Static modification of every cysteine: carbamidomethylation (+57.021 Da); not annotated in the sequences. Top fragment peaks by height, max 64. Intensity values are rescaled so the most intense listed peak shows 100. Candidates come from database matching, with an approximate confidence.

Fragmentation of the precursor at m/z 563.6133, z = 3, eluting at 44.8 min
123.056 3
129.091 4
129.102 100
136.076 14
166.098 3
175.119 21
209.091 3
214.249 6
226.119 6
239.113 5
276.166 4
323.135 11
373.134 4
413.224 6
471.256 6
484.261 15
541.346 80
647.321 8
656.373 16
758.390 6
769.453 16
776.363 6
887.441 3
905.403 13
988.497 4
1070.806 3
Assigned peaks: 175.119 [y1 +R] | 276.166 [y2 +T] | 413.224 [y3 +H] | 484.261 [y4 +A] | 647.321 [y5 +Y] | 776.363 [y6 +E] | 905.403 [y7 +E] | 373.134 [int(QDE)] | 136.076 [immonium Y]
Candidates, best first: {"AKQDELVEEYAHTR": "very strong"}
Mods: none
Cleavages seen: 7 of 13
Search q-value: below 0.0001
Neutral mass: 1687.818 Da
Residues the ladder does not order: A1-V7
Probably co-isolated: DNKLDPVIGR/2 at m/z 563.81, with 471.256 [b4] | 541.346 [y5] | 656.373 [y6] | 769.453 [y7]

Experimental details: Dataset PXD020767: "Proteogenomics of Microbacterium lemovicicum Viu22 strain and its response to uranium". Sample source (organism): Microbacterium sp. LEw-1055. Recorded for this sample: strain: Viu22. Enzymatic digestion was performed using trypsin. For these measurements the instrument was Q Exactive HF.